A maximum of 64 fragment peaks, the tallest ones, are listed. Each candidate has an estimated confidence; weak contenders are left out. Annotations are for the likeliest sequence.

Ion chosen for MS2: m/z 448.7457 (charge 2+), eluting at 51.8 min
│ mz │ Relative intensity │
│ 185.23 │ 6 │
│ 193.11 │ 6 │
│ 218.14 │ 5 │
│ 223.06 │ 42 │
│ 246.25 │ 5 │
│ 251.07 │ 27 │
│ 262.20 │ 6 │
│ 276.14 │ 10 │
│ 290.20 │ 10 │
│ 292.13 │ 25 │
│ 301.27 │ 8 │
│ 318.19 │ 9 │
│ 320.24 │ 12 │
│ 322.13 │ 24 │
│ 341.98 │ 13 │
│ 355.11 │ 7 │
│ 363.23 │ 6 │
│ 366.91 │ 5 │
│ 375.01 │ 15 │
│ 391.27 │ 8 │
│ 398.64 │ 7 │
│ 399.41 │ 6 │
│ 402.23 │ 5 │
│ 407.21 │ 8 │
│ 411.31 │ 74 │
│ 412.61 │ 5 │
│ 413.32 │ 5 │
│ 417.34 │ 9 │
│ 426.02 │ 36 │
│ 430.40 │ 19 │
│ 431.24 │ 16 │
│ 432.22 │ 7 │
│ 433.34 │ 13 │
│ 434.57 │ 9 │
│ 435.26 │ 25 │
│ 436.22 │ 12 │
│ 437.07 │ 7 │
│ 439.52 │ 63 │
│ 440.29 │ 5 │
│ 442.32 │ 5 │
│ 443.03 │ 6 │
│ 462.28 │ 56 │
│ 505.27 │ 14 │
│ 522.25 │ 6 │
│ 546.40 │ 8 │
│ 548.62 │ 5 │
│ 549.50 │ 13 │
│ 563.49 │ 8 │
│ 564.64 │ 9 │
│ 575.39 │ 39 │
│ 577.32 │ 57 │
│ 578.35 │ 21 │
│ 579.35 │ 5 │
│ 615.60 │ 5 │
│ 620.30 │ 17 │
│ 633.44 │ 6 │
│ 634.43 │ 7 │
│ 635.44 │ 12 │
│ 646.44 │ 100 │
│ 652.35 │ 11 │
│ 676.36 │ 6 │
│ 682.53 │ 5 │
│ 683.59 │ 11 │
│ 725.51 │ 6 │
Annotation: {"y6": 646.44, "precursor-H2O^2": 439.52, "y4": 462.28, "a2": 223.06, "y5": 575.39, "b2": 251.07, "b4": 435.26, "b3": 322.13, "b6": 635.44, "a4": 407.21, "b5": 522.25, "y2": 262.20}
Rank 1: SYAISLSR (prob. 0.99)
PTMs: none | Formula: C39H65N11O13 | Mass error: +0.6 ppm | Share of listed intensity explained: 40% | Source protein: Methyl-accepting chemotaxis protein McpC (mcpC, P54576) | Organism: Bacillus subtilis | Residues the ladder does not order: S1-Y2, S7-R8

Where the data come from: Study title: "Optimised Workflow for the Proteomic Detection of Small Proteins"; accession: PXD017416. The sample is from Bacillus subtilis subsp. subtilis str. 168. The sample: strain: 168 trp+; material: cells; extract: trypsin digest; method: LTQ Orbitrap Elite, CID. The protease used was trypsin. Fragmentation type: CID. Low-resolution MS/MS; allow 0.5 m/z on fragment masses.